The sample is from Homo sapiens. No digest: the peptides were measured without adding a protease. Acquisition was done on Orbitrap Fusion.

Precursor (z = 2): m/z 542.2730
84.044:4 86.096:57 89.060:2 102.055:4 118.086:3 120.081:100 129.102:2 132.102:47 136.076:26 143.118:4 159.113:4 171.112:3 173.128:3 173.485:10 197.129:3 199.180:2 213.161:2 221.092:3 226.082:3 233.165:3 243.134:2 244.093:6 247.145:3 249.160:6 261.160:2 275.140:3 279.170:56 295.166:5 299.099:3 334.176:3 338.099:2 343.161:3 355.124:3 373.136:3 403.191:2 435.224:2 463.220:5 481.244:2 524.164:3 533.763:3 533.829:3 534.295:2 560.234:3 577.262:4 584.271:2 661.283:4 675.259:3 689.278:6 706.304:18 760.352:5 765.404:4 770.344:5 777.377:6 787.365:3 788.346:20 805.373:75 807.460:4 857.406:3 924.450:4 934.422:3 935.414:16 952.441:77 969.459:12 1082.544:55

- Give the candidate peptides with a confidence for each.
  YGIENEVFL
ID confidence: 99%

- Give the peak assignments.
  y1	132.102
y2	279.170
b2	221.092
b3	334.176
b4	463.220
b5	577.262
b6	706.304
b7	805.373
b8	952.441
y2-H2O	261.160
b5-NH3	560.234
b6-NH3	689.278
b7-H2O	787.365
b7-NH3	788.346
b8-NH3	935.414
a4	435.224
a7	777.377
a8	924.450
prec-NH3++	533.763
internal-GI-CO	143.118
internal-GI	171.112
internal-EN-H2O	226.082
internal-IE	243.134
internal-EN	244.093
internal-VF	247.145
internal-NEV	343.161
internal-ENE-H2O	355.124
internal-ENE	373.136
immonium E-H2O	84.044
immonium L/I	86.096
immonium E	102.055
immonium F	120.081
immonium Y	136.076

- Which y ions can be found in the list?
  y1 and y2.

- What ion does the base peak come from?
  The peak at m/z 120.081 comes from immonium F, that is, the immonium ion of phenylalanine.